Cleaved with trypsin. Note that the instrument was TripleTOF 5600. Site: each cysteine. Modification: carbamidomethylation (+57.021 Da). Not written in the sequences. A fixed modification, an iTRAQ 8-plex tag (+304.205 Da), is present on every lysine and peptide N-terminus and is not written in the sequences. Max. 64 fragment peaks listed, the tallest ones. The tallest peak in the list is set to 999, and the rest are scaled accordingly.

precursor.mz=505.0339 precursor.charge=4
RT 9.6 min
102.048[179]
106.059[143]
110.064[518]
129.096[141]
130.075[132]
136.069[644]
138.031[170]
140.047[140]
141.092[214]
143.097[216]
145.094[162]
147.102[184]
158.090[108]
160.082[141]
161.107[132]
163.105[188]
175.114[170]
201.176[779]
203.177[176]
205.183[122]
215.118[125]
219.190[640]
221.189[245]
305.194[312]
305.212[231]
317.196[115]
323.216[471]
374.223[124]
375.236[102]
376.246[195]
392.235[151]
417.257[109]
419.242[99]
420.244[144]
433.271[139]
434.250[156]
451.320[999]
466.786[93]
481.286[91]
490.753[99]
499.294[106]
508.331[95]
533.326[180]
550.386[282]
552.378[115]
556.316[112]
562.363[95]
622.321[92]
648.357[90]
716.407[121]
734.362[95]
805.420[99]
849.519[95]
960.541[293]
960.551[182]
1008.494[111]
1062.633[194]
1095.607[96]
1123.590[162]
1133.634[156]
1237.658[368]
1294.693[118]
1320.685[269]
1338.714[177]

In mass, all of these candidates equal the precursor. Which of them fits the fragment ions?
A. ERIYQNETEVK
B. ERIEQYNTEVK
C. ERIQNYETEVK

Answer B: ERIEQYNTEVK. Matches (b and y ions) = 6 for A, 8 for B and 6 for C.

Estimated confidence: 98%
Peak labels:
  451.320 y1
  550.386 y2
  434.250 b1
  960.541 b5
  1123.590 b6
  1237.658 b7
  1338.714 b8
  734.362 b9++
  1320.685 b8-H2O
  562.363 a2
  1095.607 a6
  305.212 cleaved tag